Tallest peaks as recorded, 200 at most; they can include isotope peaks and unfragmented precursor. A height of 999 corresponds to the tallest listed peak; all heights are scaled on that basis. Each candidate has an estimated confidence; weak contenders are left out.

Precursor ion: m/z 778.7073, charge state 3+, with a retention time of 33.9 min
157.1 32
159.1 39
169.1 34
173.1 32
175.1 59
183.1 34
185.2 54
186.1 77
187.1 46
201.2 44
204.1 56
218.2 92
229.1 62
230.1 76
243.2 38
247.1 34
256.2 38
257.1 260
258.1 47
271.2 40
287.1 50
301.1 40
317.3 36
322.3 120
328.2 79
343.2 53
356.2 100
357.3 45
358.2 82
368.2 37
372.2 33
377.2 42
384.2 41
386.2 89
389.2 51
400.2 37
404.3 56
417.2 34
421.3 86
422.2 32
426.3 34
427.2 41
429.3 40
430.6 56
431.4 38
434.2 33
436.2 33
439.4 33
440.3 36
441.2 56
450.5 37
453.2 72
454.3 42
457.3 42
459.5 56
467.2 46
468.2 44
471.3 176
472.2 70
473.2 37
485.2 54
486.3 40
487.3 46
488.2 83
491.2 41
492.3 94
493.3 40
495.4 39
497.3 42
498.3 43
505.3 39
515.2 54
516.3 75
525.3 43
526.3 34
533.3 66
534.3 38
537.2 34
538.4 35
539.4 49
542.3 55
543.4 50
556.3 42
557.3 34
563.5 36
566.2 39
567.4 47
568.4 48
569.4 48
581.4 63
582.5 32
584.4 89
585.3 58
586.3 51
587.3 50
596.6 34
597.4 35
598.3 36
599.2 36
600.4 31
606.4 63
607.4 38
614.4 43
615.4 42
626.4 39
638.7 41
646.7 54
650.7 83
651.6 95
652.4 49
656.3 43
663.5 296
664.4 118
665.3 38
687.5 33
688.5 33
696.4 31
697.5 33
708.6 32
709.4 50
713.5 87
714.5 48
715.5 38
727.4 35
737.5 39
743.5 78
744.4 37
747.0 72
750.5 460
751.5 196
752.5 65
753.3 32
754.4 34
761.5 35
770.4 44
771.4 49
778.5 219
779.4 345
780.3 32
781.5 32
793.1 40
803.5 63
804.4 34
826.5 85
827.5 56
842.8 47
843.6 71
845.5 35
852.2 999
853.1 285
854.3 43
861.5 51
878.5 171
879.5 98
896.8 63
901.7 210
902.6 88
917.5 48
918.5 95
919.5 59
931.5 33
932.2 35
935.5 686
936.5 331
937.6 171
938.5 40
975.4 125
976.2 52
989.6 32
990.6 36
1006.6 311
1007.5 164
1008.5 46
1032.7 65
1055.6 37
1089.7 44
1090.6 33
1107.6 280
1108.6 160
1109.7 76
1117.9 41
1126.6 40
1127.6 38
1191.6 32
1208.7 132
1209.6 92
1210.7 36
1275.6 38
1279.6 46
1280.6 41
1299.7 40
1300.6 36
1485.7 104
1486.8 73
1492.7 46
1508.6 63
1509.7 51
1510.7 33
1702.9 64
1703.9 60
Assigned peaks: y15++ 852.2, y16++ or b16++ 901.7, y17++ 975.4, b12++ 651.6, y2 218.2, b4 or y4-H2O 386.2, y17+++ 650.7, a4 358.2, y15 1702.9, y15 isotope 1703.9, y4 404.3, y13 1492.7, b3 271.2, b2 157.1
Ranked matches:
* VGNDFVPLTDDERETLEADAK (very high, 99%)
Modifications: none | Elemental formula: C99H156N26O39 | Mass error: -1.0 ppm | Matched intensity: 14% | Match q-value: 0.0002

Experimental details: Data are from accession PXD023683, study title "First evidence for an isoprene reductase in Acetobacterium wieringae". Sample details: organism: enrichment culture (Acetobacterium wieringae and Comamonas sp.); material: cells; medium: H2/bicarbonate minimal medium; treatment: no isoprene; time: 10 days. Enzyme: trypsin. Acquired on Orbitrap Fusion Lumos with HCD. Fragment m/z values are accurate only to about 0.5.